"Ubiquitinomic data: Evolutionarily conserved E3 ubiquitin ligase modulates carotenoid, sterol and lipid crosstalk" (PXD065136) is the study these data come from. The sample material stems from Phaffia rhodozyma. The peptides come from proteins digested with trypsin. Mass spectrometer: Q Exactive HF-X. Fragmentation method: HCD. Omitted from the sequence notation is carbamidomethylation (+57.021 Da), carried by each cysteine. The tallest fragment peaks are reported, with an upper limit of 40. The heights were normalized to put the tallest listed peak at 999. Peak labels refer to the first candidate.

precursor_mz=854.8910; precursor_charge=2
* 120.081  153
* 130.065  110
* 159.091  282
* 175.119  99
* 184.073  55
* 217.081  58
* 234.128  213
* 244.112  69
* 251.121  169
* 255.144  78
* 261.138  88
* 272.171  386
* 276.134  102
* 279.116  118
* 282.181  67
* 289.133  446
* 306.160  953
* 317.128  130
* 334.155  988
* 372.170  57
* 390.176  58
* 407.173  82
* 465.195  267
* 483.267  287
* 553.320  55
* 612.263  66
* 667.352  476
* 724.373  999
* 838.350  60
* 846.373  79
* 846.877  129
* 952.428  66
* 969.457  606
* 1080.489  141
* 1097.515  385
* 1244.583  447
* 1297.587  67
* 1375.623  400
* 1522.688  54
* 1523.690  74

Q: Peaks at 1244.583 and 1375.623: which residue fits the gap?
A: A gap of 131.040 fits methionine (M), residue mass 131.040.

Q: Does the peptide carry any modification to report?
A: No, nothing to report.

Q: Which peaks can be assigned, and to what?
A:
m/z 120.081: Imm-F
m/z 159.091: Imm-W
m/z 175.119: y1
m/z 251.121: internal FM-CO
m/z 255.144: y2-NH3
m/z 272.171: y2
m/z 276.134: internal FQ
m/z 279.116: internal FM
m/z 306.160: a2
m/z 334.155: b2
m/z 390.176: internal FQN
m/z 407.173: internal MFQ
m/z 465.195: b3
m/z 483.267: y4
m/z 612.263: b4
m/z 667.352: y6
m/z 724.373: y7
m/z 846.373: precursor-NH3(2+)
m/z 846.877: precursor-NH3(2+) M+1
m/z 952.428: y9-NH3
m/z 969.457: y9
m/z 1080.489: y10-NH3
m/z 1097.515: y10
m/z 1244.583: y11
m/z 1375.623: y12
m/z 1522.688: y13
m/z 1523.690: y13 M+1

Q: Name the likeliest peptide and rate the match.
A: WFMFQNMGPSPNPR
Confidence: firm, 99%
Not ruled out: n/a

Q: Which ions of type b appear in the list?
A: b2, b3 and b4.

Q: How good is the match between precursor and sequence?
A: The mass error is +1.4 ppm, as the calculated m/z is 854.8898.